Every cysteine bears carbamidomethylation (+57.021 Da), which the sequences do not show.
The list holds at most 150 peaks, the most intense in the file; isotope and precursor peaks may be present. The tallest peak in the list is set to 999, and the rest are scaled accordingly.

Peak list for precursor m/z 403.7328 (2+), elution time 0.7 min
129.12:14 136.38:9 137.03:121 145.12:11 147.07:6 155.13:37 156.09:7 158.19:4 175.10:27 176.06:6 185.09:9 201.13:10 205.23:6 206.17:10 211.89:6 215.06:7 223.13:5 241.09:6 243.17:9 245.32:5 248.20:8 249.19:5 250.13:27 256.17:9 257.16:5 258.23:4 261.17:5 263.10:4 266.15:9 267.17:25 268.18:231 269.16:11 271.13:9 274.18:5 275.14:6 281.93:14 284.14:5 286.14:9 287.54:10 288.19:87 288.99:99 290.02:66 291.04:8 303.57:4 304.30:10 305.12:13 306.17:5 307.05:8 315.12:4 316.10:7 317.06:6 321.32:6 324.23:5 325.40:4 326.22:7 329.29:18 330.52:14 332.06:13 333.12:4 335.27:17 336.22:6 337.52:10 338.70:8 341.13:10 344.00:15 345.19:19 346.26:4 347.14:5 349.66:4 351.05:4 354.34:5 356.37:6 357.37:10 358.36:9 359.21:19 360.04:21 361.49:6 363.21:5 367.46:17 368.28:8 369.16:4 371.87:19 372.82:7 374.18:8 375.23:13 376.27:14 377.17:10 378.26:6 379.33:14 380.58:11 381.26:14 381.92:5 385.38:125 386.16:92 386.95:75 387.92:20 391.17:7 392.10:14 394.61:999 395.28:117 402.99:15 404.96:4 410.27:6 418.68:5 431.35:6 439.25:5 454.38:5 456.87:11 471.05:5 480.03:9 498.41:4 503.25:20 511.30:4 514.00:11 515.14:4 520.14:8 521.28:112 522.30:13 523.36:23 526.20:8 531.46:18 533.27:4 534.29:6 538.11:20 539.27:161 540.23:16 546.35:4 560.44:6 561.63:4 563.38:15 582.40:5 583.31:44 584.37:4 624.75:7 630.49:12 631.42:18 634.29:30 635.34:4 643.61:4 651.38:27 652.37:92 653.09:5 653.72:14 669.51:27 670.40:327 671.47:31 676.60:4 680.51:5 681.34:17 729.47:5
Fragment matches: y(1) +K[Label:13C(6)15N(2)] (155.13); y(2) +I (268.18); y(5) +GEE (583.31); y(6) +S (670.40); b(5) (539.27); b(6) +I (652.37); y(1)-H2O (137.03); y(2)-H2O (250.13); b(5)-H2O (521.28); b(6)-H2O (634.29); precursor-H2O 2+ (394.61); b(5)-H2O 13C (522.30); b(5) 13C (540.23); y(5) 13C (584.37); b(6)-H2O 13C (635.34); y(6) 13C (671.47)
Candidate peptides:
1. K[Label:13C(6)15N(2)]SGEEIK[Label:13C(6)15N(2)], confident, 98%
Molecular formula: C21[13C]12H59N5[15N]4O13; Theoretical neutral mass: 805.4516 Da; Mass error: -0.7 ppm; Bond coverage: 4 of 6; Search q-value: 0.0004; Taxon: Staphylococcus aureus; Measured neutral mass: 805.451 Da; Order not shown by the fragments: G3-E5

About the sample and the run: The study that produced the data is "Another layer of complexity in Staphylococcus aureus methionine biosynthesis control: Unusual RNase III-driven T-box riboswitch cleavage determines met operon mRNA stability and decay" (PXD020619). Species: Staphylococcus aureus subsp. aureus str. Newman. The proteins underwent trypsin digestion. Fragmentation was carried out by CID. Expect fragment mass errors of up to 0.5 m/z.